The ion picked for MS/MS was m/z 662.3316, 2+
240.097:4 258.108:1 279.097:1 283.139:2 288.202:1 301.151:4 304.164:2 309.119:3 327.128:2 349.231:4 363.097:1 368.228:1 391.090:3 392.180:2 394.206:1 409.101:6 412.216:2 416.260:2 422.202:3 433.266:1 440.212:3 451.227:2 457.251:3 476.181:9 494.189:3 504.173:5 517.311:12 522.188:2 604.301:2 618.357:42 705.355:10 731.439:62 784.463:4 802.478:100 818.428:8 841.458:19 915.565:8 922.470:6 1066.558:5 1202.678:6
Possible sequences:
* EQC[+47.9847]LALTTQLR 0.90
Molecular formula: C53H94N16O21S
Monoisotopic mass: 1322.6500 Da
Error: -1.0 ppm
Intensity explained: 73%
Cleavages seen: 8 of 10
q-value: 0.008
Protein match: Photosystem I reaction center subunit II, chloroplastic (psaD, Q39615)
Observed mass: 1322.649 Da
Matched peaks: 240.097: b2-H2O | 258.108: b2 | 288.202: y2 | 391.090: b3-H2O | 409.101: b3 | 416.260: y3 | 494.189: a4 | 504.173: b4-H2O | 517.311: y4 | 522.188: b4 | 618.357: y5 | 731.439: y6 | 784.463: y7-H2O | 802.478: y7 | 915.565: y8 | 1066.558: y9

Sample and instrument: The specimen is from Chlamydomonas reinhardtii. The sample: material: cells, membrane-enriched pellet; treatment: UV-B; time: 16 h; medium: High Salt Medium. The digestion used trypsin. MS/MS acquired on Q Exactive HF.